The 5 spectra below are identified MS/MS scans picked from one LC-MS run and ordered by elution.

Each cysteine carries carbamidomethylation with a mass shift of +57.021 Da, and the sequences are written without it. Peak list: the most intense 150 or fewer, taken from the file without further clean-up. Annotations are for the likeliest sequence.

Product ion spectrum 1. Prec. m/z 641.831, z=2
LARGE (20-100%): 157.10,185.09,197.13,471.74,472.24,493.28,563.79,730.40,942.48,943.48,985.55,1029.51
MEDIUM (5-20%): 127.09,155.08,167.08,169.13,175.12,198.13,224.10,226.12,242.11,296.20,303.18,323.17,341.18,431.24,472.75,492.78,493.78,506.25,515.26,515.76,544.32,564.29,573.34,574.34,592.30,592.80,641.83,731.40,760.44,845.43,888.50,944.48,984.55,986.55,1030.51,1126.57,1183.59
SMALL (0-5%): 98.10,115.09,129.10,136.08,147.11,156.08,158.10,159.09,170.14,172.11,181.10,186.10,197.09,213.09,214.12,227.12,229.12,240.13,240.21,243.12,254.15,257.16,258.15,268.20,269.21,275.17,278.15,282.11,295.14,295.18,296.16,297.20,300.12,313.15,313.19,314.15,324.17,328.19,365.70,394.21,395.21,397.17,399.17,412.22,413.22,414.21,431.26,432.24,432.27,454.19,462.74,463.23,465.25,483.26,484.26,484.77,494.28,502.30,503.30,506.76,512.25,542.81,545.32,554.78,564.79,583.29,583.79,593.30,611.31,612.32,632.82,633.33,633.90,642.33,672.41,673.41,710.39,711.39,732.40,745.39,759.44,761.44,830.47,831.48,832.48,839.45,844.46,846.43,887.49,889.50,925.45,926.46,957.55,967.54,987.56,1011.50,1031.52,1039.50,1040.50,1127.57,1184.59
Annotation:
175.12: y1
303.18: y2
431.24: y3
544.32: y4
730.40: y5
365.70: y5(2+)
845.43: y6
942.48: y7
471.74: y7(2+)
1029.51: y8
515.26: y8(2+)
1126.57: y9
563.79: y9(2+)
1183.59: y10
592.30: y10(2+)
157.10: b2
254.15: b3
341.18: b4
413.22: y3-H2O
414.21: y3-NH3
925.45: y7-NH3
462.74: y7-H2O(2+)
463.23: y7-NH3(2+)
1011.50: y8-H2O
506.25: y8-H2O(2+)
554.78: y9-H2O(2+)
583.29: y10-H2O(2+)
323.17: b4-H2O
129.10: a2
313.19: a4
632.82: parent-H2O(2+)
641.83: parent(2+)
127.09: internal GP-CO
155.08: internal GP
167.08: internal PS-H2O
185.09: internal PS
213.09: internal PD
224.10: internal GPS-H2O
242.11: internal GPS
282.11: internal SPD-H2O
300.12: internal SPD
397.17: internal PSPD
399.17: internal PDW
512.25: internal PDWL
159.09: immonium W
156.08: internal GP+i
158.10: b2+i
186.10: internal PS+i
243.12: internal GPS+i
324.17: b4-H2O+i
432.24: y3+i
472.24: y7(2+)+i
472.75: y7(2+)+2i
506.76: y8-H2O(2+)+i
515.76: y8(2+)+i
545.32: y4+i
564.29: y9(2+)+i
564.79: y9(2+)+2i
583.79: y10-H2O(2+)+i
592.80: y10(2+)+i
593.30: y10(2+)+2i
633.33: parent-H2O(2+)+i
642.33: parent(2+)+i
731.40: y5+i
732.40: y5+2i
846.43: y6+i
926.46: y7-NH3+i
943.48: y7+i
944.48: y7+2i
1030.51: y8+i
1031.52: y8+2i
1127.57: y9+i
1184.59: y10+i
Peptide: VGPSPDWLQQR (very high)
Intensity explained: 65%

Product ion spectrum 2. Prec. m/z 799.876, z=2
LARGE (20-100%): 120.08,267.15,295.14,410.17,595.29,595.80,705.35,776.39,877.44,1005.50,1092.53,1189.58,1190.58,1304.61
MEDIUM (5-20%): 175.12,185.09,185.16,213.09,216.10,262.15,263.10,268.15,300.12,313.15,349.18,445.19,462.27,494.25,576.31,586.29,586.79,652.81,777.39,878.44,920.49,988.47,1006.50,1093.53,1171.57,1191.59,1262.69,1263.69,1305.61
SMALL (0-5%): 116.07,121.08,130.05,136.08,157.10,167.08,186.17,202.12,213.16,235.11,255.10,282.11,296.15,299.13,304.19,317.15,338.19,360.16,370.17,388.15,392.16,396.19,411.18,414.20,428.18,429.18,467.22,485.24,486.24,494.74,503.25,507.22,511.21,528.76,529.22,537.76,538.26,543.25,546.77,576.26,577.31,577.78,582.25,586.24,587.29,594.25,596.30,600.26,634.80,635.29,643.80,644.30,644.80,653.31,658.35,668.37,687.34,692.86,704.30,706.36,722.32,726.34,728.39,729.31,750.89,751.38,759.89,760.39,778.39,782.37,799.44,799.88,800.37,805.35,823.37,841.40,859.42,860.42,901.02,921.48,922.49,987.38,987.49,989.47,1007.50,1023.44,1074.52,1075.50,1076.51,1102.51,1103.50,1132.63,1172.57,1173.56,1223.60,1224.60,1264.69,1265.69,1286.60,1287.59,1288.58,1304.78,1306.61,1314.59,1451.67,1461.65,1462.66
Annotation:
175.12: y1
262.15: y2
349.18: y3
462.27: y4
576.31: y5
705.35: y6
776.39: y7
877.44: y8
1005.50: y9
503.25: y9(2+)
1092.53: y10
546.77: y10(2+)
1189.58: y11
595.29: y11(2+)
1304.61: y12
652.81: y12(2+)
1451.67: y13
726.34: y13(2+)
295.14: b2
410.17: b3
507.22: b4
594.25: b5
722.32: b6
823.37: b7
1023.44: b9
687.34: y6-H2O
859.42: y8-H2O
860.42: y8-NH3
987.49: y9-H2O
988.47: y9-NH3
494.25: y9-H2O(2+)
1074.52: y10-H2O
1075.50: y10-NH3
537.76: y10-H2O(2+)
1171.57: y11-H2O
586.29: y11-H2O(2+)
586.79: y11-NH3(2+)
1286.60: y12-H2O
1287.59: y12-NH3
643.80: y12-H2O(2+)
392.16: b3-H2O
704.30: b6-H2O
805.35: b7-H2O
267.15: a2
799.88: parent(2+)
157.10: internal PS-CO
167.08: internal PS-H2O
185.09: internal PS
213.09: internal DP
216.10: internal SQ
235.11: internal FD-CO
263.10: internal FD
282.11: internal DPS-H2O
299.13: internal SQT-H2O
300.12: internal DPS
313.15: internal PSQ
317.15: internal SQT
360.16: internal FDP
414.20: internal PSQT
428.18: internal DPSQ
485.24: internal PSQTA
120.08: immonium F
121.08: immonium F+i
268.15: a2+i
296.15: b2+i
411.18: b3+i
429.18: internal DPSQ+i
486.24: internal PSQTA+i
538.26: y10-H2O(2+)+i
577.31: y5+i
587.29: y11-NH3(2+)+i
595.80: y11(2+)+i
596.30: y11(2+)+2i
644.30: y12-H2O(2+)+i
644.80: y12-H2O(2+)+2i
653.31: y12(2+)+i
706.36: y6+i
777.39: y7+i
778.39: y7+2i
800.37: parent(2+)+i
878.44: y8+i
989.47: y9-NH3+i
1006.50: y9+i
1007.50: y9+2i
1076.51: y10-NH3+i
1093.53: y10+i
1172.57: y11-H2O+i
1190.58: y11+i
1191.59: y11+2i
1288.58: y12-NH3+i
1305.61: y12+i
1306.61: y12+2i
Peptide: FFDPSQTAENLSSR (very high)
Intensity explained: 89%

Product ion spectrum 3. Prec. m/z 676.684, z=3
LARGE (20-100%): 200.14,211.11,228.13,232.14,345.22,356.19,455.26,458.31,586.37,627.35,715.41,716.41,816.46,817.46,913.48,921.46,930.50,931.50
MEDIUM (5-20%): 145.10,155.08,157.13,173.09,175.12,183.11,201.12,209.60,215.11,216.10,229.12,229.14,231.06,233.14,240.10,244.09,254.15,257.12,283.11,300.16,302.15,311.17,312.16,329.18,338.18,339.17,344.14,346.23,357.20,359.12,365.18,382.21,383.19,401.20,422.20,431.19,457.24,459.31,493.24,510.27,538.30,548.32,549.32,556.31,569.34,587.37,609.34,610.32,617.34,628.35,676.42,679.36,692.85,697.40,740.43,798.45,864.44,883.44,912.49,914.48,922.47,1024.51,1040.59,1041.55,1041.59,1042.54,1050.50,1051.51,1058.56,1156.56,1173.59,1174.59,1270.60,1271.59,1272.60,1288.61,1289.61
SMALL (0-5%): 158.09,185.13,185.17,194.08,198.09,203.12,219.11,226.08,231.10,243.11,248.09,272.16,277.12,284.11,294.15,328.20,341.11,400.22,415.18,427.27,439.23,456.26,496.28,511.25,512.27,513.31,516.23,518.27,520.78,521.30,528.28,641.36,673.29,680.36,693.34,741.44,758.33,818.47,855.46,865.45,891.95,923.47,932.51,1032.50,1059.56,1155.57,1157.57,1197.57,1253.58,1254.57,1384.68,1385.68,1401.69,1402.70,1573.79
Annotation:
175.12: y1
232.14: y2
345.22: y3
458.31: y4
586.37: y5
715.41: y6
816.46: y7
930.50: y8
1058.56: y9
1173.59: y10
1288.61: y11
1401.69: y12
1573.79: y14
228.13: b2
356.19: b3
455.26: b4
556.31: b5
627.35: b6
740.43: b7
855.46: b8
158.09: y1-NH3
215.11: y2-NH3
569.34: y5-NH3
697.40: y6-H2O
798.45: y7-H2O
400.22: y7-NH3(2+)
912.49: y8-H2O
913.48: y8-NH3
457.24: y8-NH3(2+)
520.78: y9-H2O(2+)
1155.57: y10-H2O
1156.56: y10-NH3
1270.60: y11-H2O
1271.59: y11-NH3
1384.68: y12-NH3
692.85: y12-NH3(2+)
891.95: y16-H2O(2+)
211.11: b2-NH3
338.18: b3-H2O
339.17: b3-NH3
538.30: b5-H2O
609.34: b6-H2O
610.32: b6-NH3
200.14: a2
328.20: a3
427.27: a4
145.10: internal TA-CO
155.08: internal TA-H2O
157.13: internal AL-CO
173.09: internal TA
183.11: internal VT-H2O
185.13: internal AL
198.09: internal NT-H2O
201.12: internal VT
216.10: internal NT
229.12: internal LD
231.06: internal DD
231.10: internal TE
243.11: internal QN
244.09: internal DQ
254.15: internal VTA-H2O
257.12: internal QQ
272.16: internal VTA
300.16: internal ALD
311.17: internal QVT-H2O
329.18: internal QVT
344.14: internal LDD
359.12: internal DDQ
401.20: internal TALD
415.18: internal ALDD
229.14: b2+i
233.14: y2+i
346.23: y3+i
357.20: b3+i
456.26: b4+i
459.31: y4+i
587.37: y5+i
628.35: b6+i
693.34: y12-NH3(2+)+i
716.41: y6+i
741.44: b7+i
817.46: y7+i
818.47: y7+2i
914.48: y8-NH3+i
931.50: y8+i
932.51: y8+2i
1059.56: y9+i
1157.57: y10-NH3+i
1174.59: y10+i
1272.60: y11-NH3+i
1289.61: y11+i
1385.68: y12-NH3+i
1402.70: y12+i
Peptide: VQQVTALDDQNTEQLLGR (very high)
Intensity explained: 77%

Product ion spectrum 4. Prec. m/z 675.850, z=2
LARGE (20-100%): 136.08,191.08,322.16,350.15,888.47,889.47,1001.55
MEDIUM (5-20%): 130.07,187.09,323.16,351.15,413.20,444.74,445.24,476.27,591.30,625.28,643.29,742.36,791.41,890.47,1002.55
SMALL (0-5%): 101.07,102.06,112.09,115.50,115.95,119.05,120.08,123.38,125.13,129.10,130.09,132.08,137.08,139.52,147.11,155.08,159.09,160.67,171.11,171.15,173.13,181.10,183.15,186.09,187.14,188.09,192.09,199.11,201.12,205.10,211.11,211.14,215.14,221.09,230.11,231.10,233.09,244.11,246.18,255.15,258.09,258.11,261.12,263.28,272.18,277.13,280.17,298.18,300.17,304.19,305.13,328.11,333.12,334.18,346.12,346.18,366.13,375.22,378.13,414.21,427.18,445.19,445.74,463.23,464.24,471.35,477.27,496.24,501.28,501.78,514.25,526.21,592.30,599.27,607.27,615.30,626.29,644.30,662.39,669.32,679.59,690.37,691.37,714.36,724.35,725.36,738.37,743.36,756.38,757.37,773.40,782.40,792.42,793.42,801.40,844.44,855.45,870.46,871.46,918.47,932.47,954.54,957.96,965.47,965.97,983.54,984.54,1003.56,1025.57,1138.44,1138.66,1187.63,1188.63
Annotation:
147.11: y1
246.18: y2
375.22: y3
476.27: y4
591.30: y5
690.37: y6
791.41: y7
888.47: y8
444.74: y8(2+)
1001.55: y9
501.28: y9(2+)
1187.63: y10
350.15: b2
463.23: b3
129.10: y1-H2O
130.09: y1-NH3
773.40: y7-H2O
870.46: y8-H2O
983.54: y9-H2O
322.16: a2
171.11: internal PT-CO
173.13: internal TV-CO
181.10: internal PT-H2O
183.15: internal LP-CO
199.11: internal PT
201.12: internal TV
211.14: internal LP
231.10: internal TE
272.18: internal WL-CO
280.17: internal PTV-H2O
298.18: internal PTV
300.17: internal WL
328.11: internal DTE-H2O
346.12: internal DTE
413.20: internal PTVD
445.19: internal VDTE
514.25: internal PTVDT
643.29: internal PTVDTE
102.06: immonium E
136.08: immonium Y
159.09: immonium W
137.08: immonium Y+i
323.16: a2+i
351.15: b2+i
414.21: internal PTVD+i
445.24: y8(2+)+i
445.74: y8(2+)+2i
464.24: b3+i
477.27: y4+i
501.78: y9(2+)+i
592.30: y5+i
644.30: internal PTVDTE+i
691.37: y6+i
792.42: y7+i
793.42: y7+2i
871.46: y8-H2O+i
889.47: y8+i
890.47: y8+2i
984.54: y9-H2O+i
1002.55: y9+i
1003.56: y9+2i
1188.63: y10+i
Peptide: YWLPTVDTEVK (very high)
Intensity explained: 79%

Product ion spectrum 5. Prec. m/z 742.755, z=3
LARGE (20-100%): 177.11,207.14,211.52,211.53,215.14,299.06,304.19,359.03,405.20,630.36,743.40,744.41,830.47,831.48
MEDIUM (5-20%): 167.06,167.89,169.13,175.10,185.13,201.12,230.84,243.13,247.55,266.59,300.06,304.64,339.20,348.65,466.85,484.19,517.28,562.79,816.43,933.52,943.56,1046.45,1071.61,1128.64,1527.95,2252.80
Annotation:
517.28: y4
630.36: y5
830.47: y7
943.56: y8
1071.61: y10
1128.64: y11
243.13: b2
215.14: a2
339.20: internal PIGA
831.48: y7+i
Peptide: ELFSPIGALLGGGALSIIDRLN (high)
Intensity explained: 32%

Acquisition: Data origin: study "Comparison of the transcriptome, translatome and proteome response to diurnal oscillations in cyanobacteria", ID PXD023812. Origin (species): Synechocystis sp. PCC 6803 substr. GT-I. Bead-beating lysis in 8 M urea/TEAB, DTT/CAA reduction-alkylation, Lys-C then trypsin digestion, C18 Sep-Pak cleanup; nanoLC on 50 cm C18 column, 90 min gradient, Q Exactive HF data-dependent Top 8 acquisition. The sample: strain: PCC 6803 substrain GT-I; material: cells; medium: BG-11; setting: turbidostat photobioreactor, artificial day-night light regime, 7% CO2. Digestion was done with trypsin. Instrument and fragmentation method: Q Exactive HF, HCD.